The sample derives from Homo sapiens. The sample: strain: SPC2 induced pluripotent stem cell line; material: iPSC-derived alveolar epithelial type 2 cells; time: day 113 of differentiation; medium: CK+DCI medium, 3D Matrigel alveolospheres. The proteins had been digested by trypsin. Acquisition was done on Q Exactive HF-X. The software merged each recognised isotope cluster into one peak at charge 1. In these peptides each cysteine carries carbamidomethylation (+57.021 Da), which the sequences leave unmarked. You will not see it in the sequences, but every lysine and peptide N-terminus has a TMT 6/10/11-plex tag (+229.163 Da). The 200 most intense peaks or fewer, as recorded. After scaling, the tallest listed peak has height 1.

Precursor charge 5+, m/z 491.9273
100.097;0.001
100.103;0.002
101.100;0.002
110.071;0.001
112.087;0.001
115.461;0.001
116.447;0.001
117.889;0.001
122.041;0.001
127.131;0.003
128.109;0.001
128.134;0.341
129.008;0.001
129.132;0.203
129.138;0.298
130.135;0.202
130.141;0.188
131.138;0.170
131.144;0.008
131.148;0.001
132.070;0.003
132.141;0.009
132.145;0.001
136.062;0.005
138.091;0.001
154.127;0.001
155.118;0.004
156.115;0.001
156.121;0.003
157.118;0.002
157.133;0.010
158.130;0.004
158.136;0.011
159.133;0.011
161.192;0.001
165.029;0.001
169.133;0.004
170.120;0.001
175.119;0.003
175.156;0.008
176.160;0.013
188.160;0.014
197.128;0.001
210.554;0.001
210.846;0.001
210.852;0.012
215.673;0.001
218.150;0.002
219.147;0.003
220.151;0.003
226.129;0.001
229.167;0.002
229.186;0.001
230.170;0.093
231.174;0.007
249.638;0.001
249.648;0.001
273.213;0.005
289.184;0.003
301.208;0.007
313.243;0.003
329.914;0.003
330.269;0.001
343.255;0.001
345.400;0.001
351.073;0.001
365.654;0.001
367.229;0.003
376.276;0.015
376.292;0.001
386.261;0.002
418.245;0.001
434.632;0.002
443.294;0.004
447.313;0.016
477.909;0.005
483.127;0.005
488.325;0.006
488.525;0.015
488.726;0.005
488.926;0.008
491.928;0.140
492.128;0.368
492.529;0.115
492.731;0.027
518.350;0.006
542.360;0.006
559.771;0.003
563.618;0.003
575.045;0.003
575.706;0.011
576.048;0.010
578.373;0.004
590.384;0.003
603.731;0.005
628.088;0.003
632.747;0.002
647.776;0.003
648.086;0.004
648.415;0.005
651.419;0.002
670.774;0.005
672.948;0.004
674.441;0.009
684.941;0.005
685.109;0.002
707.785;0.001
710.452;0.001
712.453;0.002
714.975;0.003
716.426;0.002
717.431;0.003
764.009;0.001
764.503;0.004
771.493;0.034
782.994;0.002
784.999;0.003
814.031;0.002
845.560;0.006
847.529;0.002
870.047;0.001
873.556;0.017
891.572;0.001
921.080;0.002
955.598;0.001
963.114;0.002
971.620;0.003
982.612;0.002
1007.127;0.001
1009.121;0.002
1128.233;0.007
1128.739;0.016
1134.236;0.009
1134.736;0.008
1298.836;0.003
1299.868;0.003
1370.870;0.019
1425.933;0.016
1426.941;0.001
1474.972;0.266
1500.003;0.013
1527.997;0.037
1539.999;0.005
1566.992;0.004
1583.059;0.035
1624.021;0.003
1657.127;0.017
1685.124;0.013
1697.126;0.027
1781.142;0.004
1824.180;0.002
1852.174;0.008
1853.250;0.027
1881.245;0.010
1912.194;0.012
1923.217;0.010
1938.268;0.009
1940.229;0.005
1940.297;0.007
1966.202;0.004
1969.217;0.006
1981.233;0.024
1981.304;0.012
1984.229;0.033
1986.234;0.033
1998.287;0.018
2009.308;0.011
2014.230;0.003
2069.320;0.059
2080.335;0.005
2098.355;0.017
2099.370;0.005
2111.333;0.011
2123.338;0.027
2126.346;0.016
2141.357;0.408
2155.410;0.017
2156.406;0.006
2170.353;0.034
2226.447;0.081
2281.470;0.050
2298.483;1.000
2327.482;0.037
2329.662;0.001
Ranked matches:
1. AGGTKPKKPVGAAK, 90%
Molecular formula: C98[13C]20H204N23[15N]5O26; Calculated monoisotopic mass: 2454.6024 Da; Error: -0.9 ppm; Share of listed intensity explained: 45%; Bonds covered: 9 of 13; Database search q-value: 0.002; Protein: Histone H1.2 (H1-2, P16403); Species: Homo sapiens
Annotated peaks: 376.276 y1, 447.313 y2, 518.350 y3, 674.441 y5, 771.493 y6, 1583.059 y9, 2155.410 y13, 301.208 b1, 873.556 b5, 443.294 b7^3, 1685.124 b8, 1881.245 b10, 1938.268 b11, 2009.308 b12, 2080.335 b13, 273.213 a1, 845.560 a5, 1657.127 a8, 1853.250 a10, 1981.304 a12, 488.325 p-H2O^5, 488.525 p-NH3^5, 491.928 p^5, 230.170 intact tag, 127.131 reporter, 128.134 reporter, 129.132 reporter, 129.138 reporter, 130.135 reporter, 130.141 reporter, 131.138 reporter, 131.144 reporter, 131.148 reporter, 231.174 intact tag 13C, 488.726 p-NH3^5 13C, 488.926 p-NH3^5 13C2, 492.128 p^5 13C, 2156.406 y13 13C